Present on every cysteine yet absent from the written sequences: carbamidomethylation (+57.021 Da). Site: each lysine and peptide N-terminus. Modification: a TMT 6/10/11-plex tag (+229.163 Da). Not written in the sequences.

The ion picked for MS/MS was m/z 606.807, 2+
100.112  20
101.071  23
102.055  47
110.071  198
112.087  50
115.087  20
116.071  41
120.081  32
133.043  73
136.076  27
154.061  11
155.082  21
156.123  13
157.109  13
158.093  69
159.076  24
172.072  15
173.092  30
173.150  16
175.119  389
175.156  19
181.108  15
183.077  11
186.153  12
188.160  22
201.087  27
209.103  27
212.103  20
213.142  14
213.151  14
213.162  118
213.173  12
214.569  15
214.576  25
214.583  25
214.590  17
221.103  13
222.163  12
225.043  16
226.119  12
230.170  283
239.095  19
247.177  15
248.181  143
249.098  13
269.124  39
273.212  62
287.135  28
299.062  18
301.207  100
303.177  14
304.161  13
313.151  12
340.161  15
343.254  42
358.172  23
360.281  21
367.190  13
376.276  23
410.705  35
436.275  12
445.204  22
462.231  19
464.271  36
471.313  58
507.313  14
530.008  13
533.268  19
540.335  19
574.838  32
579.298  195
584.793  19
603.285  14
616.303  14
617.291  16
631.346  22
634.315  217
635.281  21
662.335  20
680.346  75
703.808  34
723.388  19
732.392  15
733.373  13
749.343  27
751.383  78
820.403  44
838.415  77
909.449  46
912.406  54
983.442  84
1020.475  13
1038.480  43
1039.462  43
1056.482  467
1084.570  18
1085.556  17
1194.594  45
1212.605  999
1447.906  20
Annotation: y1 (175.119); y2 (304.161); y4 (462.231); y5 (533.268); y6 (634.315); y7 (749.343); y8 (912.406); b1 (301.207); b2 (464.271); b3 (579.298); b4 (680.346); b5 (751.383); b6 (838.415); b7 (909.449); y1-H2O (157.109); y1-NH3 (158.093); y2-NH3 (287.135); y3-NH3 (358.172); y4-NH3 (445.204); y6-H2O (616.303); y6-NH3 (617.291); b4-H2O (662.335); b5-H2O (733.373); b6-H2O (820.403); b8-H2O (1020.475); a1 (273.212); a2 (436.275); a5 (723.388); precursor (1212.605); immonium E (102.055); immonium R-NH3 (112.087); immonium Y (136.076); cleaved tag (230.170)
Best hit: AYDTASAER (prob. 0.99)
Explained intensity: 57%
Species: Homo sapiens
Measured neutral mass: 1211.599 Da

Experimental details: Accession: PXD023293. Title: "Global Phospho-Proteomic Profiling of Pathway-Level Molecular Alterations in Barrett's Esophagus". The sample originates from Homo sapiens. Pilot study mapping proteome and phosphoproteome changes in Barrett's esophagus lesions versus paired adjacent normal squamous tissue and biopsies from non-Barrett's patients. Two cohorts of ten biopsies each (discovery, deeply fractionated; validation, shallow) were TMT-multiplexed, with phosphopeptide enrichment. Sample conditions: material: esophageal biopsy; multiplexed: Barrett's esophagus, paired adjacent normal and non-Barrett's control biopsies. The proteins had been digested by trypsin. Note that the instrument was Q Exactive HF-X. Note that fragments of known charge are reported as if singly charged.